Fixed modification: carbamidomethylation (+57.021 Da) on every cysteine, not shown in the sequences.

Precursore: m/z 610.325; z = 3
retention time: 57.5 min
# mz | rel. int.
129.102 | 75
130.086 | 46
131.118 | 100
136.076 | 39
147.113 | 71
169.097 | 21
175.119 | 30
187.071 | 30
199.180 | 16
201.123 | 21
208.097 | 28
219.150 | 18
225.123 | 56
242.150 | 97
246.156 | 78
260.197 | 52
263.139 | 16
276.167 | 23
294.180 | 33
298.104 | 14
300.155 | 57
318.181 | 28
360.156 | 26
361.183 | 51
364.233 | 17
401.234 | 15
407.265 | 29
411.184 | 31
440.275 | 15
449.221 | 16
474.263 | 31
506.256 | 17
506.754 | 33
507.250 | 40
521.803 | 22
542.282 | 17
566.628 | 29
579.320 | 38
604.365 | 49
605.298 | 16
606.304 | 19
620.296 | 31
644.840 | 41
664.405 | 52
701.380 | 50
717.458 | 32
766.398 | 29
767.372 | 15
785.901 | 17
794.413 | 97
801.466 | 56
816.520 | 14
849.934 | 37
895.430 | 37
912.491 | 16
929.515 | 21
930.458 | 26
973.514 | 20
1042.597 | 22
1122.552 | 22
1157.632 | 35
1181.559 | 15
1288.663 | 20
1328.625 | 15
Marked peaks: y1 at 147.113, y2 at 260.197, y3 at 407.265, y6 at 664.405, y7 at 801.466, y7++ at 401.234, y8 at 929.515, y9 at 1042.597, y9++ at 521.803, y10 at 1157.632, y10++ at 579.320, y11 at 1288.663, y11++ at 644.840, y12++ at 701.380, y14++ at 794.413, b2 at 242.150, y1-H2O at 129.102, y1-NH3 at 130.086, y8-NH3 at 912.491, y14-NH3++ at 785.901, y15-NH3++ at 849.934, b2-NH3 at 225.123, b4-NH3 at 411.184, int GE at 187.071, int SL at 201.123, int GEL at 300.155, int LMD at 360.156
Sequences that fit: {"LQGELMDLQHGSLFLK": "almost certain"}
Modified residues: none
Formula: C82H133N21O24S
Calculated mass: 1827.9553 Da
Explained intensity: 52%
Bond coverage: 11 of 15
Observed mass: 1827.953 Da
Residues whose order the peaks leave open: L1-Q2, G3-E4, G11-L13
Likely co-fragmented peptide: IIHFIGSSKPWLQYFNTETR [z=4] - y1 at 175.119, y2 at 276.167, b3 at 364.233, y4 at 506.256, y5 at 620.296, y6 at 767.372

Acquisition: This one is from Psylliodes chrysocephalus. Conditions of this sample: material: whole body, adult females (pool of 4). Digest: trypsin. Mass spectrometer Q Exactive, fragmentation HCD.